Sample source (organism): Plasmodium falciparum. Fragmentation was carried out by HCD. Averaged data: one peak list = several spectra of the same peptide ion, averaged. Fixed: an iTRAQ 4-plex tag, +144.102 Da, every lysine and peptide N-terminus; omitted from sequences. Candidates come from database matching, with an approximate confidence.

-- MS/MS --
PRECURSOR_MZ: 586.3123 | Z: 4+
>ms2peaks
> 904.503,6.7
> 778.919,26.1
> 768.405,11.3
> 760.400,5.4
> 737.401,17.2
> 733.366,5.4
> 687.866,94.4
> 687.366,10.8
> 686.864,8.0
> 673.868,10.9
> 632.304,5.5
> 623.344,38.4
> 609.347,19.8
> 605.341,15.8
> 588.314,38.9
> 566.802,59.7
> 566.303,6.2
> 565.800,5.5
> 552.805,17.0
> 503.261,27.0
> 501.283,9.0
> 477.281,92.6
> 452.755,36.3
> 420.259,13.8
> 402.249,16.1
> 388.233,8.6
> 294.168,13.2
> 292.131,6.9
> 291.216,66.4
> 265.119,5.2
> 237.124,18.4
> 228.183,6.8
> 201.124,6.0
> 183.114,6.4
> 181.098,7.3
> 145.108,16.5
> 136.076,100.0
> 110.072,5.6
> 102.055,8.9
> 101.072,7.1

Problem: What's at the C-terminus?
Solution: K, lysine.

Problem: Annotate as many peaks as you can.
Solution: 291.22 -> y_1; 420.26 -> y_2; 477.28 -> y_3; 605.34 -> y_4; 768.41 -> y_5; 388.23 -> b_3; 503.26 -> b_4; 632.30 -> b_5; 904.50 -> b_6; 452.76 -> b_6++; 501.28 -> b_7++; 566.80 -> b_8++; 623.34 -> b_9++; 687.87 -> b_10++; 737.40 -> b_11++; 402.25 -> y_2-H2O; 588.31 -> y_4-NH3; 294.17 -> y_4-H2O++; 778.92 -> b_12-H2O++; 183.11 -> int VT-H2O; 201.12 -> int VT; 237.12 -> int TY-CO; 265.12 -> int TY; 292.13 -> int YQ; 101.07 -> imm. Q; 102.06 -> imm. E; 136.08 -> imm. Y; 145.11 -> cleaved tag

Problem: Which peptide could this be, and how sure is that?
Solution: SGVDEKPMIEVTYQGEK
Conf.: 99%
Close rivals: none

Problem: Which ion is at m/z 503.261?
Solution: m/z 503.261 represents b_4, namely the first 4 residues (SGVD), charge 1+.

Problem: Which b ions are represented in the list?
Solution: b3, b4, b5, b6, b7, b8, b9, b10 and b11.

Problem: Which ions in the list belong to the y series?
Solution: y1, y2, y3, y4 and y5.